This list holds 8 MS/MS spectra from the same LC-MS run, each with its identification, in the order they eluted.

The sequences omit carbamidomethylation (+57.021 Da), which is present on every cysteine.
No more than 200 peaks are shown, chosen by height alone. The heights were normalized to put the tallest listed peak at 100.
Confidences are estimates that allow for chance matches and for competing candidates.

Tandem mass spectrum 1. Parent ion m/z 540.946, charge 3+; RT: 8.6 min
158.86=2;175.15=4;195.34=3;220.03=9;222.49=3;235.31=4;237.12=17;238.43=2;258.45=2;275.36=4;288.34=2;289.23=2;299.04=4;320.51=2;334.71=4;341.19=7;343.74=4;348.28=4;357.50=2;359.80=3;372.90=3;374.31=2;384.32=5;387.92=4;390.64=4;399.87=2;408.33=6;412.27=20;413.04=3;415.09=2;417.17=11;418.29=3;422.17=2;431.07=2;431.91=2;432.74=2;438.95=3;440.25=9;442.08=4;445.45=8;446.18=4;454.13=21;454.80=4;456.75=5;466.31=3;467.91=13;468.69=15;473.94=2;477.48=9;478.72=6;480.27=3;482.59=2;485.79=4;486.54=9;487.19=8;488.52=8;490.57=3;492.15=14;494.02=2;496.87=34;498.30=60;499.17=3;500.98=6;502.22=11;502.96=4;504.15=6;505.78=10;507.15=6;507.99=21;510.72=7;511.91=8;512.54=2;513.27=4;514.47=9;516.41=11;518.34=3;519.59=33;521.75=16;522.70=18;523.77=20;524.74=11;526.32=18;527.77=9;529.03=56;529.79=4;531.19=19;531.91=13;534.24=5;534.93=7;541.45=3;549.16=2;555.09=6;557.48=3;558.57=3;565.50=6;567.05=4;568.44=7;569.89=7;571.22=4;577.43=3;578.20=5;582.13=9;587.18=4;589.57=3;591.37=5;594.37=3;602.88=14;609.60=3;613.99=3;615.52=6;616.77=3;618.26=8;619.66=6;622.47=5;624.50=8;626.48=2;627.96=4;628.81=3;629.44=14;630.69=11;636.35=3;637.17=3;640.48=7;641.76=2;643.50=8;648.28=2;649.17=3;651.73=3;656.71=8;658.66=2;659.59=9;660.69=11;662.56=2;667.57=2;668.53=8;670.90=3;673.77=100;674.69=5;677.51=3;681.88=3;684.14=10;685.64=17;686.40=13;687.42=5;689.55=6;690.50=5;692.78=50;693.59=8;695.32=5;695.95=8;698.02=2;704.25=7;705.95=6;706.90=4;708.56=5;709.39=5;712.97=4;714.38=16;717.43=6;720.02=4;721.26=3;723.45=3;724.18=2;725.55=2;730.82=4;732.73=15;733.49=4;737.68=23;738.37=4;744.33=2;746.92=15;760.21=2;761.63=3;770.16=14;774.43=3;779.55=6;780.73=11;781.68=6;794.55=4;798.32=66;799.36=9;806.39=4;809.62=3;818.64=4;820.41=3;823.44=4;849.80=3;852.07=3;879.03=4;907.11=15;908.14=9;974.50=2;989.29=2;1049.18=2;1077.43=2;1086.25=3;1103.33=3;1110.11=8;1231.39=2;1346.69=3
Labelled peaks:
b2: 237.12
b8²⁺: 454.13
y14³⁺: 507.99
b5-H2O: 582.13
b13²⁺: 673.77
y13²⁺: 692.78
y7: 714.38
b14²⁺: 737.68
b7: 770.16
b12: 1231.39
Candidate peptides: {"VHM(+15.99)ESLGHPVAGDKK": "very high"}
Monoisotopic mass: 1619.8090 Da
Explained intensity: 17%
Order not fixed by the main ion series: M3-G7, P9-G12

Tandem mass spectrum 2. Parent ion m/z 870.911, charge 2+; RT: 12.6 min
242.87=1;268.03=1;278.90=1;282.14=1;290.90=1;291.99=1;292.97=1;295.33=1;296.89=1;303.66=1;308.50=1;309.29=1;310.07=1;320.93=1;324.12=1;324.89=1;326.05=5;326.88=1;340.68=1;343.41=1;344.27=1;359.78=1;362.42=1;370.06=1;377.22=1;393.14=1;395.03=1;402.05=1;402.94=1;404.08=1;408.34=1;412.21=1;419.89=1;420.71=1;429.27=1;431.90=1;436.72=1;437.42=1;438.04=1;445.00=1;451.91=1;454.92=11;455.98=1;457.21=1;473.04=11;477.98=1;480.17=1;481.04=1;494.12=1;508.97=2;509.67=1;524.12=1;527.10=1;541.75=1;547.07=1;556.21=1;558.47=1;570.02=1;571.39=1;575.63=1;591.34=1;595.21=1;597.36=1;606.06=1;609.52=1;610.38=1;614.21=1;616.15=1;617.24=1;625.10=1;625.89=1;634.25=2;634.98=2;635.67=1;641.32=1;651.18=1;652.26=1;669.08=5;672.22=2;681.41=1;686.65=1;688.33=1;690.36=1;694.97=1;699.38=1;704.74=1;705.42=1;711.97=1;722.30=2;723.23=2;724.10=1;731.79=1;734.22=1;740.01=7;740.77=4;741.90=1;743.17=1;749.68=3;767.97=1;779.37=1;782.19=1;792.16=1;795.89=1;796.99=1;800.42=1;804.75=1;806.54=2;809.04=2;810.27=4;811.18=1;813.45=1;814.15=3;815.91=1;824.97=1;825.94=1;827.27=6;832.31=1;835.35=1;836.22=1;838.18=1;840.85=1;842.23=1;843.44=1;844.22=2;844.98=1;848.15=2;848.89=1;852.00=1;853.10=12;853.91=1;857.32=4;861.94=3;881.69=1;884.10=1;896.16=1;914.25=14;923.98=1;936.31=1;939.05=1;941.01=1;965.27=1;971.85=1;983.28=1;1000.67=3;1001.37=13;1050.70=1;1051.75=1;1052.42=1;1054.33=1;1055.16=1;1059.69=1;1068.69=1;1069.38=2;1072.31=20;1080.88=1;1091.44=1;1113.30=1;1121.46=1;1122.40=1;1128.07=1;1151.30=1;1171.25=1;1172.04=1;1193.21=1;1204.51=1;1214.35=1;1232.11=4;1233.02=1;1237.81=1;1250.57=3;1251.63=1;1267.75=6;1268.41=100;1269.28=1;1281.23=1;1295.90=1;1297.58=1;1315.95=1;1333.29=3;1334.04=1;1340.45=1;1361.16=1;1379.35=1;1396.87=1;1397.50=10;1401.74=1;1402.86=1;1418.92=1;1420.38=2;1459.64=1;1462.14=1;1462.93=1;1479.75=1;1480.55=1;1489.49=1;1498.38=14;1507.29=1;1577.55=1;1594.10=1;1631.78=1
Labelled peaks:
b3-H2O: 326.05
b4-H2O: 454.92
b4-H2O iso1: 455.98
b4: 473.04
y5: 508.97
b6: 669.08
y6: 672.22
b7-NH3: 723.23
b7-NH3 iso1: 724.10
b7: 740.01
y15²⁺: 749.68
b8-H2O: 809.04
b8-NH3: 810.27
b8-NH3 iso1: 811.18
b8: 827.27
y8: 857.32
parent-H2O²⁺: 861.94
y9: 914.25
y10: 1001.37
b11: 1069.38
y11: 1072.31
y13-H2O: 1250.57
y13-H2O iso1: 1251.63
y13: 1268.41
y13 iso1: 1269.28
b13: 1333.29
y14: 1397.50
y15: 1498.38
Candidate peptides: {"NQTEPVASGGQYTSSSK": "very high"}
Monoisotopic mass: 1739.7962 Da
Explained intensity: 68%
Order not fixed by the main ion series: N1-Q2, P5-V6, G10-Q11, S14-K17

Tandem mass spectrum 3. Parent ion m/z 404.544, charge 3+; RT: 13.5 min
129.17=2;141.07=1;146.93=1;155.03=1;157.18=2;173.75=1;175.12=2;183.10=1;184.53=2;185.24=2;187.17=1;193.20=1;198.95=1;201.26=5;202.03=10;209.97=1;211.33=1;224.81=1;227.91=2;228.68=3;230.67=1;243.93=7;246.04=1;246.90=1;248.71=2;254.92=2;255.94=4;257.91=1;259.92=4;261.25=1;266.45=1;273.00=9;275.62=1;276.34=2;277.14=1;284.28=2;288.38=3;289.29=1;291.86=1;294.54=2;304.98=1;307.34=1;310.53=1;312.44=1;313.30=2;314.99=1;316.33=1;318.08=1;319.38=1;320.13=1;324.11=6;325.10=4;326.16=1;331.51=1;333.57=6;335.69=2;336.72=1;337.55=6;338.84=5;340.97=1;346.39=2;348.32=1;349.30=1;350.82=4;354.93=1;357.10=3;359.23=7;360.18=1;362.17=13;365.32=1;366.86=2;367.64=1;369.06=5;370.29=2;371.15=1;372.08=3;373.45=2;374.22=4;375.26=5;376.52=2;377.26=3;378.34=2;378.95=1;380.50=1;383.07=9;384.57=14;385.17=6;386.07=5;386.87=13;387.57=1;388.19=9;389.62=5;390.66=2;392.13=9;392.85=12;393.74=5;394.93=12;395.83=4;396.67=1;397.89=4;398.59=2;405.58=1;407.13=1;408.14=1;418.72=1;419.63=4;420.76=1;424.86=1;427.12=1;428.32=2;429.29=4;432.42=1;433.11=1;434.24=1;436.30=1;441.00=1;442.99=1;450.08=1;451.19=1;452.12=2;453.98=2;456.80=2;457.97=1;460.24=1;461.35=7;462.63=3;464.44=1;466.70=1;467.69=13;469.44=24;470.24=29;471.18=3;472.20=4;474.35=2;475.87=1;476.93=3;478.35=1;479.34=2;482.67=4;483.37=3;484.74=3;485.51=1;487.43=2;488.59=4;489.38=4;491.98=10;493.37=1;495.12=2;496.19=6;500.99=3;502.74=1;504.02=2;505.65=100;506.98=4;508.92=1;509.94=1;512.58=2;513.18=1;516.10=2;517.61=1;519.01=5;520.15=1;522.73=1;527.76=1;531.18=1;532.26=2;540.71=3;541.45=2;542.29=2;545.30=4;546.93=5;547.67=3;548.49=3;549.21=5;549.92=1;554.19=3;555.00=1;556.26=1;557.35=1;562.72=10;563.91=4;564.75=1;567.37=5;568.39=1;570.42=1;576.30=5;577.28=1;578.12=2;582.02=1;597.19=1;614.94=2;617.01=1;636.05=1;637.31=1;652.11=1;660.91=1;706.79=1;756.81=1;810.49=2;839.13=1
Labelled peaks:
b2: 202.03
b3: 273.00
y3: 359.23
y3 iso1: 360.18
y7²⁺: 362.17
y9²⁺: 470.24
y4: 496.19
y10²⁺: 505.65
y11²⁺: 562.72
y5: 567.37
y5 iso1: 568.39
Candidate peptides: {"SNAESGVAHAIR": "very high"}
Monoisotopic mass: 1210.6054 Da
Explained intensity: 28%
Order not fixed by the main ion series: E4-S5, G6-V7, A10-R12

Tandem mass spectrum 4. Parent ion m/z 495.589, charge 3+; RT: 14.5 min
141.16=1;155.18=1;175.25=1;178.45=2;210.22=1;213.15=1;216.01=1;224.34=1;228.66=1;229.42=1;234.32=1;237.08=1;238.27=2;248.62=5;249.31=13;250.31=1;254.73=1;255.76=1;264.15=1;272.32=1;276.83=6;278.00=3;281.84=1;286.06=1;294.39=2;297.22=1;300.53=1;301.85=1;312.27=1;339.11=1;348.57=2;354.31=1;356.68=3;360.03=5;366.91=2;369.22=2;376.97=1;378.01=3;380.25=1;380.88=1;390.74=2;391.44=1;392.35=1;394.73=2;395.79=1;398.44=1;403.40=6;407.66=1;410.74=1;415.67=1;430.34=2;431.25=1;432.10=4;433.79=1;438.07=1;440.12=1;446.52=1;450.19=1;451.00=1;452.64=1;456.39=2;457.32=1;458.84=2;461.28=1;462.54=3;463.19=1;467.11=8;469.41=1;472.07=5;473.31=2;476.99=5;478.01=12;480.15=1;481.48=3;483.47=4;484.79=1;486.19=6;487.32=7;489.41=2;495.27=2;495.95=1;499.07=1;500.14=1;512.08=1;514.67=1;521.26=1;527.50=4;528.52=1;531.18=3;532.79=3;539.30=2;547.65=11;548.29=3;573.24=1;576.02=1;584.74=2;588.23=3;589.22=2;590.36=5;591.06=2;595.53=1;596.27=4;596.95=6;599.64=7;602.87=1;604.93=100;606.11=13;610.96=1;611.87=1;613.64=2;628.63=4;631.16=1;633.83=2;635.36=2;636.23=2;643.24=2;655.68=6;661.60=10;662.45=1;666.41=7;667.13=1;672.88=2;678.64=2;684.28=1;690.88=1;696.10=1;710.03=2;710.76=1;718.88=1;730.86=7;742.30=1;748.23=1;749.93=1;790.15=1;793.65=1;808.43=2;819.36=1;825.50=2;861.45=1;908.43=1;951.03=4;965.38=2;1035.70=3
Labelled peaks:
a2: 249.31
y9²⁺: 483.47
y10²⁺: 547.65
y11²⁺: 604.93
y12²⁺: 661.60
y9: 965.38
Candidate peptides: {"YLNEGFSGGEKKR": "high"}
Monoisotopic mass: 1483.7419 Da
Explained intensity: 33%
Order not fixed by the main ion series: G5-R13

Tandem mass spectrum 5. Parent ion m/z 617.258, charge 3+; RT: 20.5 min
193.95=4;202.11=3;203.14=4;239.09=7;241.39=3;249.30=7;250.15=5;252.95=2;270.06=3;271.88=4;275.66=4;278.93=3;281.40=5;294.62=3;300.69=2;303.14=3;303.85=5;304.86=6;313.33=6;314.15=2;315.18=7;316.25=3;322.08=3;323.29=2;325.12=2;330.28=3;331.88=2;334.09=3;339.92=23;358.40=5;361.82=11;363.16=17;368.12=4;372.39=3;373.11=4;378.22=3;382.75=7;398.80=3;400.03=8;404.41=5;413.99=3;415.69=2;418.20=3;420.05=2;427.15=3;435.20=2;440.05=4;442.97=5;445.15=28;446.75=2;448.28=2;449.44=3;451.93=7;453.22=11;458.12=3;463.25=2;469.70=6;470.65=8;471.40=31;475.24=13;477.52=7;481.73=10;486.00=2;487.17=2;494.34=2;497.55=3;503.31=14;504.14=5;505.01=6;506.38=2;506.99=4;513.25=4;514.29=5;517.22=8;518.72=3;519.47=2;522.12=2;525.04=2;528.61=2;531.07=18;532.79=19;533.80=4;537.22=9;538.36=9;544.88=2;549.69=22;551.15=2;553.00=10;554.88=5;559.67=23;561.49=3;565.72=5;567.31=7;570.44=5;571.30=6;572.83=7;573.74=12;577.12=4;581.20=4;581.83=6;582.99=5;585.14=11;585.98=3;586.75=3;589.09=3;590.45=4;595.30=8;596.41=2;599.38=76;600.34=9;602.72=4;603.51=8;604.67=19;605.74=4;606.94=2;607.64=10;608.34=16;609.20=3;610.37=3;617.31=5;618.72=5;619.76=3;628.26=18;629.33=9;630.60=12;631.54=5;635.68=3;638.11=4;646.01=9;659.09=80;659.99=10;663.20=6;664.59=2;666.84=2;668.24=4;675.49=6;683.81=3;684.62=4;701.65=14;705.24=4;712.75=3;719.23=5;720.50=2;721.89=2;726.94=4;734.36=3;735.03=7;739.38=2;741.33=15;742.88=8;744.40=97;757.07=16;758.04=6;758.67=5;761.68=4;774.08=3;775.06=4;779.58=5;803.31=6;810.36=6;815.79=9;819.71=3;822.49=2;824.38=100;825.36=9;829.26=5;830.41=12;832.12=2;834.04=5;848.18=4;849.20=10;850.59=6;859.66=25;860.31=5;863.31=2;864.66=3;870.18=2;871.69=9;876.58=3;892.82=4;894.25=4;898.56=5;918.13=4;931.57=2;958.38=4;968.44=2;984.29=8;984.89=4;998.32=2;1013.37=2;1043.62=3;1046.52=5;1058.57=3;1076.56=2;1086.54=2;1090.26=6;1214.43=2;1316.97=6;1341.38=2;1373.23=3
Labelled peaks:
b2: 203.14
b3: 363.16
b4: 420.05
y15³⁺: 573.74
y9²⁺: 595.30
y10²⁺: 630.60
y11²⁺: 659.09
y13²⁺: 744.40
y14²⁺: 824.38
y15²⁺: 859.66
b9: 984.29
Candidate peptides: {"MACGIGACYGCVCDKK": "high"}
Monoisotopic mass: 1848.7449 Da
Explained intensity: 24%
Order not fixed by the main ion series: C8-Y9, G10-K16

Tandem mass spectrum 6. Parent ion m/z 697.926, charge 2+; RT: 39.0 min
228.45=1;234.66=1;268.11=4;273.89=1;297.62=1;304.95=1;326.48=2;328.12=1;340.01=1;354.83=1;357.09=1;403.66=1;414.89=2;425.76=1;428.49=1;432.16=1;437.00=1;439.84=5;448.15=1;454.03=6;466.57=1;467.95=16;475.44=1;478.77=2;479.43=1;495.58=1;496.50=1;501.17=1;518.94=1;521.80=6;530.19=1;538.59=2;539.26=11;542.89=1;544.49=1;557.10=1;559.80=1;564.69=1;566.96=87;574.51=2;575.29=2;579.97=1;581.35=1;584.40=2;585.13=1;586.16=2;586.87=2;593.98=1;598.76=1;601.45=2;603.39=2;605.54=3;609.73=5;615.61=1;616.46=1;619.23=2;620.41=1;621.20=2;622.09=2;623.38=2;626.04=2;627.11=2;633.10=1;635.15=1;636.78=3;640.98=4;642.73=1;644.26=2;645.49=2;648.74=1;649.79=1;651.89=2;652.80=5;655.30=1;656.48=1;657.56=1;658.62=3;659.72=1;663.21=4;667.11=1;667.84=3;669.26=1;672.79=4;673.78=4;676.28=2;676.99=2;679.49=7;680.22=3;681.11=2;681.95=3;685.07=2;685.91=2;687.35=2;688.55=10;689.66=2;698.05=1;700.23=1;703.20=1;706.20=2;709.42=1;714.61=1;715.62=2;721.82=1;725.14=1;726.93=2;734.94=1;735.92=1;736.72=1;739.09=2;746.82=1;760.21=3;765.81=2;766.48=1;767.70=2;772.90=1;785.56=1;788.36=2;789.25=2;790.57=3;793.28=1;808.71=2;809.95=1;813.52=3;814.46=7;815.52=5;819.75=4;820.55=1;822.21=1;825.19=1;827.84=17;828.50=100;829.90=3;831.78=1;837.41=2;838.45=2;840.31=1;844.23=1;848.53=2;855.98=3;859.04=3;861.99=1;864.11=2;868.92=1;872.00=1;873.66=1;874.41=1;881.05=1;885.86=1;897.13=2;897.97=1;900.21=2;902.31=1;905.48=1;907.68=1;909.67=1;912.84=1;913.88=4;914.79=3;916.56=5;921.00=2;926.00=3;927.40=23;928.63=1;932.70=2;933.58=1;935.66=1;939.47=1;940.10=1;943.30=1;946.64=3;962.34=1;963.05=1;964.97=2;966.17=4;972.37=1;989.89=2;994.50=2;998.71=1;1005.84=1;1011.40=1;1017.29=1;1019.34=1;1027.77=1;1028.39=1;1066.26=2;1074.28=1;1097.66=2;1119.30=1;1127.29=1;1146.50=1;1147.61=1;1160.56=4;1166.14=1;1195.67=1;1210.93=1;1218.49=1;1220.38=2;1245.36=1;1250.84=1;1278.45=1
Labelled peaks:
b5: 467.95
a6: 539.26
b6: 566.96
parent-H2O²⁺: 688.55
y8: 828.50
y9: 927.40
Candidate peptides: {"AILGLVPPTTGSIR": "high"}
Monoisotopic mass: 1393.8293 Da
Explained intensity: 40%
Order not fixed by the main ion series: A1-L5, P7-R14

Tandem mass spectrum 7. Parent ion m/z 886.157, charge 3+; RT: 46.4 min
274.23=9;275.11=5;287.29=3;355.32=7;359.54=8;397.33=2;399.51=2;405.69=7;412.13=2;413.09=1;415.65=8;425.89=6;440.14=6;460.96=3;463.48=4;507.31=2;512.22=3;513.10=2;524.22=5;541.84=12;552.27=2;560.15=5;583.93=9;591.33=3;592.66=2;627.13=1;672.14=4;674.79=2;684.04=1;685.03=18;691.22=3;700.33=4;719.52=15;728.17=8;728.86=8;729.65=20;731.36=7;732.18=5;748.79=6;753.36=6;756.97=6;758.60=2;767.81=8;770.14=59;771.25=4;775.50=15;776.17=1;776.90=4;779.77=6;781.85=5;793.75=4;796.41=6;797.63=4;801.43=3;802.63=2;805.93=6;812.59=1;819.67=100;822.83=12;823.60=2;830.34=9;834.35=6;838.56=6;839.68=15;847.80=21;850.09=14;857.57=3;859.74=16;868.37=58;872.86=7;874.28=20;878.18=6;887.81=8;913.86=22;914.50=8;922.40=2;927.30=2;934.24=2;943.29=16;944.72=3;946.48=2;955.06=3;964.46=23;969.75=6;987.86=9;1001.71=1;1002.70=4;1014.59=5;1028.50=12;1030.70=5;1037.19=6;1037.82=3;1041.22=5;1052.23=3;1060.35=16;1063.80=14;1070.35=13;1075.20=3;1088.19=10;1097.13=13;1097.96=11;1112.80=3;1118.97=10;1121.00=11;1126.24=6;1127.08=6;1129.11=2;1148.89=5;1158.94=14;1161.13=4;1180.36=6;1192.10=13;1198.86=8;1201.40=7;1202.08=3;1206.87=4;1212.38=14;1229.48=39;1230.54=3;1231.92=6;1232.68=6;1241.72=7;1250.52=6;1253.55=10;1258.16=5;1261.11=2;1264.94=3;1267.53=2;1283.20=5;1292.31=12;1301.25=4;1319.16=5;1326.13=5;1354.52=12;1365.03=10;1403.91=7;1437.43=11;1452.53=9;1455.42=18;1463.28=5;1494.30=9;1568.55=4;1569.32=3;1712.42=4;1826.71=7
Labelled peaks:
y2: 274.23
y7²⁺: 415.65
b5: 512.22
b14²⁺: 685.03
b15-H2O²⁺: 719.52
y6: 729.65
b8: 753.36
y7: 830.34
y16²⁺: 859.74
b19²⁺: 913.86
b20²⁺: 964.46
y20-H2O²⁺: 1028.50
b24²⁺: 1192.10
b25²⁺: 1241.72
Candidate peptides: {"AVVELAGIADITSKSLGSNTPINMVR": "high"}
Monoisotopic mass: 2655.4266 Da
Explained intensity: 15%
Order not fixed by the main ion series: A1-L5, A6-I8, A9-D10, I11-K14, S15-N19, P21-M24

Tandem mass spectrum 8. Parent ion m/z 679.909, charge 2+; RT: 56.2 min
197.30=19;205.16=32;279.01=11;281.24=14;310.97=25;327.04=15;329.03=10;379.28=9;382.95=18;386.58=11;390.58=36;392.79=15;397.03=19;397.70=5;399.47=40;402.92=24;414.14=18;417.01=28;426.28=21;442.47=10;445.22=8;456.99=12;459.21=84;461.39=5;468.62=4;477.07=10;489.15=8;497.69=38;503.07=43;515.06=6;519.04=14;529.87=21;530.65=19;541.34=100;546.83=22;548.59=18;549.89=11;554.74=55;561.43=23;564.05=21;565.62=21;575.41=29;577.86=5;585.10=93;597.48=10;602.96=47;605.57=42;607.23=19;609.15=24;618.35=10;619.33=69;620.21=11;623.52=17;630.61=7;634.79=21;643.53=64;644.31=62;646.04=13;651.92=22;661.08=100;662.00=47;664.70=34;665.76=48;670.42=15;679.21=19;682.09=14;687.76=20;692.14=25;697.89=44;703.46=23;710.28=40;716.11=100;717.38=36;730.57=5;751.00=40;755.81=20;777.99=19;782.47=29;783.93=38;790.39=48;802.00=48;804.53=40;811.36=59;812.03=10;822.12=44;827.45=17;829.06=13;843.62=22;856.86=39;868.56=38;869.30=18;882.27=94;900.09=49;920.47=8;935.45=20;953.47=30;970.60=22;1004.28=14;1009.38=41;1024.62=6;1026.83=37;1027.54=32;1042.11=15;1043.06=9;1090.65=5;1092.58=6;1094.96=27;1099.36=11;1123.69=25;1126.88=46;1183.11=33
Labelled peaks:
y5: 459.21
b6-H2O: 585.10
b6: 602.96
y7: 643.53
b7: 716.11
y9: 869.30
y10: 970.60
b11-H2O: 1024.62
y11: 1027.54
b12: 1099.36
Candidate peptides: {"TMVGTLLLAAAGLK": "very high"}
Monoisotopic mass: 1357.8003 Da
Explained intensity: 15%
Order not fixed by the main ion series: T1-V3, L8-A9, A10-G12, L13-K14

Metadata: Organism of origin: Trichococcus patagoniensis. Sample details: strain: DSM 18806T; material: cells; treatment: growth at 0 °C; extract: French press lysate, in-gel tryptic digest; fraction: gel slice d. Digest: trypsin. Spectra were recorded on LTQ Orbitrap using CID fragmentation. Fragment m/z values are accurate only to about 0.5.